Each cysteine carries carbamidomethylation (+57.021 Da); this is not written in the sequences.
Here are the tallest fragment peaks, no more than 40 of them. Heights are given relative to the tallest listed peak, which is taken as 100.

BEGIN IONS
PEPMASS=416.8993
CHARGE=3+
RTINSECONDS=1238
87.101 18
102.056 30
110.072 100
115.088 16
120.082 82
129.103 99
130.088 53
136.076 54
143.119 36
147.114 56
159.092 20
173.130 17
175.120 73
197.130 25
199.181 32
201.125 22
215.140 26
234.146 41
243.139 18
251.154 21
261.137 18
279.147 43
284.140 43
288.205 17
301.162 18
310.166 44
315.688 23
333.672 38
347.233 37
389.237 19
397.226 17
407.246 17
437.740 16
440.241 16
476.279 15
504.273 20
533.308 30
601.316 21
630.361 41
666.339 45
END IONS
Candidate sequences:
- (+27.99)-IHKPDPWLSK (fairly confident)
Formula: C59H89N15O15; Mass error: +7.8 ppm; Matched intensity: 58%; Bonds covered: 7 of 9; Residues whose order the peaks leave open: I1-H2, P4-D5
Peak assignments:
- 147.11: y1
- 234.15: y2
- 347.23: y3
- 533.31: y4
- 630.36: y5
- 315.69: y5++
- 279.15: b2
- 407.25: b3
- 310.17: b5++
- 129.10: y1-H2O
- 130.09: y1-NH3
- 261.14: b2-H2O
- 389.24: b3-H2O
- 601.32: b5-H2O
- 301.16: b5-H2O++
- 251.15: a2
- 173.13: internal-LS-CO
- 201.13: internal-LS
- 284.14: internal-PW
- 397.23: internal-PWL
- 110.07: imm H
- 159.09: imm W

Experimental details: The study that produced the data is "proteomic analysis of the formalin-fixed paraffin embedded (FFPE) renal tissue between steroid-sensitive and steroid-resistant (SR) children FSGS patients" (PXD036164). Source organism: Homo sapiens. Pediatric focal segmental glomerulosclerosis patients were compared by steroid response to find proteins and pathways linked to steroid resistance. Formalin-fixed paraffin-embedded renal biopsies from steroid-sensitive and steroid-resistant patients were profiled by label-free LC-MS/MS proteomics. Conditions of this sample: material: kidney biopsy, formalin-fixed paraffin-embedded; clinical group: focal segmental glomerulosclerosis (children). Digestion protease: trypsin. These are HCD spectra acquired on Q Exactive HF.